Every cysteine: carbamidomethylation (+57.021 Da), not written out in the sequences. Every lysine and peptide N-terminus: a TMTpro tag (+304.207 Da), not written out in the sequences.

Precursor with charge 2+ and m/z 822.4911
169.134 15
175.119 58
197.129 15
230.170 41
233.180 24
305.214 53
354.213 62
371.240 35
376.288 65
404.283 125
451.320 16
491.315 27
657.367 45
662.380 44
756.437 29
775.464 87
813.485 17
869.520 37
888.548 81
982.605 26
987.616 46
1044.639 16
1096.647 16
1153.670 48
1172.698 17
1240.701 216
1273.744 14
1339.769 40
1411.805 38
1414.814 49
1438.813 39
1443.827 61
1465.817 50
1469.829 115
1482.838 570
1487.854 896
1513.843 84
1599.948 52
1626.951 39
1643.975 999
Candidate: VSGNLLVGQTPVR
P(correct): 99%
Mods: only the fixed ones
Elemental formula: C66[13C]7H127N19[15N]2O21
Theoretical neutral mass: 1642.9691 Da
Error: -0.9 ppm
Intensity explained: 50%
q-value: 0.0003
Protein: Nidogen-2 (NID2, A0A9F2WB29)
Precursor neutral mass: 1642.968 Da
Order not shown by the fragments: P11-V12
Identified fragments: 175.12 y1; 305.21 cleaved tag; 354.21 y3-NH3; 371.24 y3; 376.29 a1; 404.28 b1; 491.32 b2; 657.37 y6; 662.38 b4; 756.44 y7; 775.46 b5; 813.49 p-H2O^2+; 869.52 y8; 888.55 b6; 982.61 y9; 987.62 b7; 1044.64 b8; 1096.65 y10; 1153.67 y11; 1172.70 b9; 1240.70 y12; 1273.74 b10; 1643.98 p

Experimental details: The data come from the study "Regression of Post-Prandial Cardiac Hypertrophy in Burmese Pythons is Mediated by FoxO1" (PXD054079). The sample material stems from Python bivittatus. Ventricle lysed in SDS buffer, reduced/alkylated, SP3 digestion with Lys-C/trypsin, TMTpro 16-plex labelling, high-pH reversed-phase fractionation into 12 fractions, nano C18 LC on Q Exactive HF-X, HCD MS2 data-dependent top-15. Sample details: material: heart ventricle tissue; mixed: pooled feeding timepoints (TMT multiplex). Protease used: trypsin. Acquisition instrument: Q Exactive HF-X. Processing: isotope clusters collapsed and converted to charge 1; other peaks left as measured.